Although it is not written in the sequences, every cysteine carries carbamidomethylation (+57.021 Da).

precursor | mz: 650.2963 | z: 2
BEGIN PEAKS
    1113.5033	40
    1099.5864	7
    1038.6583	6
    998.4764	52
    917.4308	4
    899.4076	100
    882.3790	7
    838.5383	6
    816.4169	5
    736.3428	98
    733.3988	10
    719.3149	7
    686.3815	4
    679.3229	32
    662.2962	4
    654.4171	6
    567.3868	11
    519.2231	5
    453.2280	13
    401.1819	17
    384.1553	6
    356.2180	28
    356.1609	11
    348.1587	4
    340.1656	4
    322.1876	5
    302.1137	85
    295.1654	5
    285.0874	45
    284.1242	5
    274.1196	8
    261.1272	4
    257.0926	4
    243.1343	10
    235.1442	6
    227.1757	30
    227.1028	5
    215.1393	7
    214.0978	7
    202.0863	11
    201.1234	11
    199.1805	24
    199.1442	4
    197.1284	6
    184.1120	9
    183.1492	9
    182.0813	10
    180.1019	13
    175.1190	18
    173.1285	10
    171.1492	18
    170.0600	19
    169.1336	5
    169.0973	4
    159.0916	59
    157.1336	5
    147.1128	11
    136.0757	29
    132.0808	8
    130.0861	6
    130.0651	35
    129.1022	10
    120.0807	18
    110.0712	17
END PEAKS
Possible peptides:
  WDVYGPEMFR: confident, 99%
Molecular formula: C61H82N14O16S
Calculated monoisotopic mass: 1298.5754 Da
Precursor mass error: +2.0 ppm
Explained intensity: 56%
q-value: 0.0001
Taxon: Dehalobacter restrictus
Precursor neutral mass: 1298.578 Da
Residues the ladder does not order: P6-E7
Fragment assignments: 120.0807 (immonium F), 136.0757 (immonium Y), 159.0916 (immonium W), 175.1190 (y1), 227.1028 (int(PE)), 274.1196 (a2), 284.1242 (int(GPE)), 302.1137 (b2), 322.1876 (y2), 340.1656 (y5^2+), 401.1819 (b3), 453.2280 (y3), 662.2962 (y5-NH3), 679.3229 (y5), 719.3149 (y6-NH3), 736.3428 (y6), 882.3790 (y7-NH3), 899.4076 (y7), 998.4764 (y8), 1113.5033 (y9)

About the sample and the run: The specimen is from Dehalobacter restrictus. The protein sample was treated with trypsin for digestion. Instrument = Orbitrap Exploris 480; fragmentation = HCD.